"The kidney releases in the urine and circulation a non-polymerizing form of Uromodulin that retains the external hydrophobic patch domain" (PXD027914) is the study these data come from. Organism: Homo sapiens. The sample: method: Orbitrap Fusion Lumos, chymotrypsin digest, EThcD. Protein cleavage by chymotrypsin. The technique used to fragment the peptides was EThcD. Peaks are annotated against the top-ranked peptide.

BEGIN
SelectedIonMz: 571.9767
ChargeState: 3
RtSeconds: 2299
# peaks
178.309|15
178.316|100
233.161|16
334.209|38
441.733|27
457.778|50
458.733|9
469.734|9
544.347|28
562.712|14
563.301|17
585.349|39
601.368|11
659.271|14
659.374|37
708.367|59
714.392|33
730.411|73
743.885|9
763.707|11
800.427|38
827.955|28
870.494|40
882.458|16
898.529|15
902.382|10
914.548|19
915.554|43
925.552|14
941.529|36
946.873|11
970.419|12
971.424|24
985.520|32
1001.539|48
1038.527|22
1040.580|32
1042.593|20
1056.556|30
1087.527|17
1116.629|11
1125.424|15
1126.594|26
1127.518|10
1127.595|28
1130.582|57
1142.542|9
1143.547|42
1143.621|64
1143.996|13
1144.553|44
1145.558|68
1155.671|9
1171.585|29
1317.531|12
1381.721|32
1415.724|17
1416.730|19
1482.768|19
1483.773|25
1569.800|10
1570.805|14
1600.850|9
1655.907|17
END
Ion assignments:
* 601.37 = y5
* 730.41 = y6 +E
* 1001.54 = y8 +DR
* 585.35 = z5
* 714.39 = z6 +E
* 870.49 = z7 +R
* 985.52 = z8 +D
* 1056.56 = z9 +A
* 1171.59 = z10 +D
* 1381.72 = z12 +LP
* 1482.77 = z13 +T
* 1569.80 = z14 +S
* 233.16 = c2 +KS
* 334.21 = c3 +T
* 544.35 = c5 +LP
* 659.37 = c6 +D
* 1130.58 = c10
* 1415.72 = c12 +RE
* 708.37 = c12++
* 743.89 = c13++ +A
* 800.43 = c14++ +I
* 1483.77 = z13+H
* 1570.81 = z14+H
* 1416.73 = c12 13C
Peptide: KSTLPDADREREAIL (near certain)
Formula: C72H124N22O26 | Explained intensity: 44% | Backbone bonds with an ion: 12 of 14 | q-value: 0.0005 | From protein: Alpha-actinin-4 (ACTN4, O43707) | Protein positions: 574-588 | Protein's organism: Homo sapiens | Neutral mass: 1712.908 Da | Residues the ladder does not order: L4-P5, R11-E12